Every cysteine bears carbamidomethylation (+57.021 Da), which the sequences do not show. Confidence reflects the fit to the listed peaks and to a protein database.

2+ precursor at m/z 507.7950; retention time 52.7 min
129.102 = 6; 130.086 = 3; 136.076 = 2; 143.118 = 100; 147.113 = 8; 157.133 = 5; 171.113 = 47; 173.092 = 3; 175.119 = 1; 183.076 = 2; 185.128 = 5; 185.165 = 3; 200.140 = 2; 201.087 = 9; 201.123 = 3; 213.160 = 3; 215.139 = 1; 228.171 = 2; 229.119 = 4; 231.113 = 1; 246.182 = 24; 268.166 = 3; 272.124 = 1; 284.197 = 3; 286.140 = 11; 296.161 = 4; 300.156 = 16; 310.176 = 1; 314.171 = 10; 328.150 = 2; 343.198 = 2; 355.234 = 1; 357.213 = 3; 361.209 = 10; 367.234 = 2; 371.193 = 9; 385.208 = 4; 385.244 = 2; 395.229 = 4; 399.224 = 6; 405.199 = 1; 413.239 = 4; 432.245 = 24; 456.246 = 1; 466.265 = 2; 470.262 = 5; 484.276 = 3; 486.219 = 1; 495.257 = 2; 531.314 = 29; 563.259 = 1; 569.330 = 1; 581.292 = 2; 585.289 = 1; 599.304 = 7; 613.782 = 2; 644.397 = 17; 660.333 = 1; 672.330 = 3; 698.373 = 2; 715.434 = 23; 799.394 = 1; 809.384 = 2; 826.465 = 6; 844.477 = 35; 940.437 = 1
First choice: AVEAIVADVK, probability 99%
PTMs: none
Calculated mass: 1013.5757 Da
Intensity explained: 88%
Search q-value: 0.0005
Organism: Dehalobacter restrictus
Observed mass: 1013.575 Da
Order not fixed by the main ion series: A1-V2
Annotated peaks: 147.113 (y(1)) | 246.182 (y(2)) | 361.209 (y(3)) | 432.245 (y(4)) | 531.314 (y(5)) | 644.397 (y(6)) | 715.434 (y(7)) | 844.477 (y(8)) | 171.113 (b(2)) | 300.156 (b(3)) | 371.193 (b(4)) | 484.276 (b(5)) | 129.102 (y(1)-H2O) | 130.086 (y(1)-NH3) | 228.171 (y(2)-H2O) | 343.198 (y(3)-H2O) | 826.465 (y(8)-H2O) | 466.265 (b(5)-H2O) | 143.118 (a(2)) | 157.133 (internal AI-CO) | 173.092 (internal EA-CO) | 183.076 (internal EA-H2O) | 185.128 (internal AI) | 185.165 (internal IV-CO) | 201.087 (internal EA) | 201.123 (internal VE-CO) | 213.160 (internal IV) | 229.119 (internal VE) | 284.197 (internal AIV) | 286.140 (internal VAD) | 296.161 (internal EAI-H2O) | 314.171 (internal EAI) | 355.234 (internal AIVA) | 385.208 (internal VADV) | 399.224 (internal IVAD) | 413.239 (internal VEAI)

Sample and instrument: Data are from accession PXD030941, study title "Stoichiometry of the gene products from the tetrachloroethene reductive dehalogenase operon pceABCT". The specimen is from Dehalobacter restrictus. Cell-free extracts and soluble and membrane fractions from cultures grown on H2 with tetrachloroethene were analysed by discovery shotgun proteomics. These runs guided peptide selection for a targeted, heavy-peptide quantification. Cleaved with trypsin. Setup: Orbitrap Exploris 480, HCD.